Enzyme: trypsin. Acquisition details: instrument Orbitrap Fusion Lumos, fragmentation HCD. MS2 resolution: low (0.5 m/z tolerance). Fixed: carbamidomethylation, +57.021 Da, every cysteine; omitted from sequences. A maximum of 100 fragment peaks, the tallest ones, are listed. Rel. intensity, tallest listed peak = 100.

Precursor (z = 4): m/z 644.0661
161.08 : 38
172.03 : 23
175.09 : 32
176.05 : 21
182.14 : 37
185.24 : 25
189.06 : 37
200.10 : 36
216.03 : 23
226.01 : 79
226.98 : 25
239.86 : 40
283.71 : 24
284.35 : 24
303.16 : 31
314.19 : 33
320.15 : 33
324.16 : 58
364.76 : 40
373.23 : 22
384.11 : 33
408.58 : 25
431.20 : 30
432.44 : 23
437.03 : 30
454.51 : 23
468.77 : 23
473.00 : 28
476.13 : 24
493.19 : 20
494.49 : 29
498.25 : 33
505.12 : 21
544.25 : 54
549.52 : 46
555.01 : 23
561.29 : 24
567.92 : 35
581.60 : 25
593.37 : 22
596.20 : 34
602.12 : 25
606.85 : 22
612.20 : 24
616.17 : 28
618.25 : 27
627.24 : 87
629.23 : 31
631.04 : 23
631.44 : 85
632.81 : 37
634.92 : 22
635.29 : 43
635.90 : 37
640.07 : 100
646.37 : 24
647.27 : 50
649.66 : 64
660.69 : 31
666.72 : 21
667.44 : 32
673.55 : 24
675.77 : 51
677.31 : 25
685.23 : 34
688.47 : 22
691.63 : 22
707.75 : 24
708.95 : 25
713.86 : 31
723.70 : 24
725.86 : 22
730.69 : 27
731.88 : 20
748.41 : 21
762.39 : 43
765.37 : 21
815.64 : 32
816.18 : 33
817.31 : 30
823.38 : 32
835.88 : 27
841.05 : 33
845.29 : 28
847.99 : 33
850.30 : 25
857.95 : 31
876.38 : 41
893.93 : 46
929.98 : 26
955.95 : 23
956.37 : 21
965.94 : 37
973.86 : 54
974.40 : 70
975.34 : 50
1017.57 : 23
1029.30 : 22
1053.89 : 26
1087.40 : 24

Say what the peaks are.
a2 = 172.03, y1 = 175.09, b2 = 200.10, y2 = 303.16, b6 2+ = 314.19, y3 = 431.20, y10 2+ = 618.25, b6 = 627.24, y5 = 647.27, y11 2+ = 675.77, y6 = 762.39, y7 = 876.38, y16 2+ = 974.40

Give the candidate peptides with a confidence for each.
QATTPKPDKEKNTEENDSEKQR, probability 99%

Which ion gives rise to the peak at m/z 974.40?
Peak m/z 974.40 -> y16 2+: the last 16 residues (PDKEKNTEENDSEKQR), charge 2+.